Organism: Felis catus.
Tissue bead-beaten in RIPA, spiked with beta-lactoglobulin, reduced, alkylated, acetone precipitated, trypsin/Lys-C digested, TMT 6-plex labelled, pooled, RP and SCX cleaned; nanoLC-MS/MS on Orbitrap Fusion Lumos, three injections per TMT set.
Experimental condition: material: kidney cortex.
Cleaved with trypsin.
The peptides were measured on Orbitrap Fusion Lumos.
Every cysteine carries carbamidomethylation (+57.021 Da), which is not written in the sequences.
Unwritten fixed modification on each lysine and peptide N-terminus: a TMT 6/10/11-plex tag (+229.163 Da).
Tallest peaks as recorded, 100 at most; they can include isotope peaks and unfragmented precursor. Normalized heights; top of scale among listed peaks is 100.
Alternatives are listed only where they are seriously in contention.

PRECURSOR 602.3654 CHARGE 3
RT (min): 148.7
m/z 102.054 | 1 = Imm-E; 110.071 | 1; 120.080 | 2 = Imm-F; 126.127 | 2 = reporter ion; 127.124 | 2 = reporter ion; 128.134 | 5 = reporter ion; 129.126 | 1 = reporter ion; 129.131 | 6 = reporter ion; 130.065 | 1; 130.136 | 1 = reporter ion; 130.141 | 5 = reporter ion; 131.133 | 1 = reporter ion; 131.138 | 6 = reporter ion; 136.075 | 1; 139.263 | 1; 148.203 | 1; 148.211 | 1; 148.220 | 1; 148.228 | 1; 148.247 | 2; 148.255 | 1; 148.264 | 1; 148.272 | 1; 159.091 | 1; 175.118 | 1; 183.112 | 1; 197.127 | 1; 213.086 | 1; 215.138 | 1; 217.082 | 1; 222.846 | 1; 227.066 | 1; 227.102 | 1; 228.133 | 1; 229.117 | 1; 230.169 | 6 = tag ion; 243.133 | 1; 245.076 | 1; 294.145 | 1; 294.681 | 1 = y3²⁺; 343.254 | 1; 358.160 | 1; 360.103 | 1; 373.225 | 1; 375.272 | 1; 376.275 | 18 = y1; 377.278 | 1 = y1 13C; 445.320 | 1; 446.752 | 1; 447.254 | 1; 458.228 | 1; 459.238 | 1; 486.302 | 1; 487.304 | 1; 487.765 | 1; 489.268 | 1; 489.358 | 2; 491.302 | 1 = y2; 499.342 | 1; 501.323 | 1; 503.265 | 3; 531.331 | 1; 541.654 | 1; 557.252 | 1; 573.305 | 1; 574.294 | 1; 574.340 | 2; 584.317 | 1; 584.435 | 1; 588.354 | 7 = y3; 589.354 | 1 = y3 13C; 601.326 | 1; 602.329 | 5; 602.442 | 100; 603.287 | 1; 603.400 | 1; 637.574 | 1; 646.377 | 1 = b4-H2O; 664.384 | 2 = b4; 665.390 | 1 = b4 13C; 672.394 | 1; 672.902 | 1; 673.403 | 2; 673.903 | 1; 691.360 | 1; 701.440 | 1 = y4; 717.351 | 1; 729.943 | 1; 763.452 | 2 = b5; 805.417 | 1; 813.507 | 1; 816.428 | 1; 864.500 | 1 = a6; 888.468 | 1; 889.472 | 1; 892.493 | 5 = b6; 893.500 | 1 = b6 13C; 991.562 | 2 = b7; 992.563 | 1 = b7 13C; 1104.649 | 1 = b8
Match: VSFTVEVLLPDK
Confidence in the match: very strong
Modifications: only the fixed ones
Chemical formula: C79[13C]8H143N15[15N]2O23
Theoretical neutral mass: 1804.0752 Da
Matched intensity: 33%
Cleavages seen: 8 of 11
Precursor neutral mass: 1804.074 Da
Order not fixed by the main ion series: V1-T4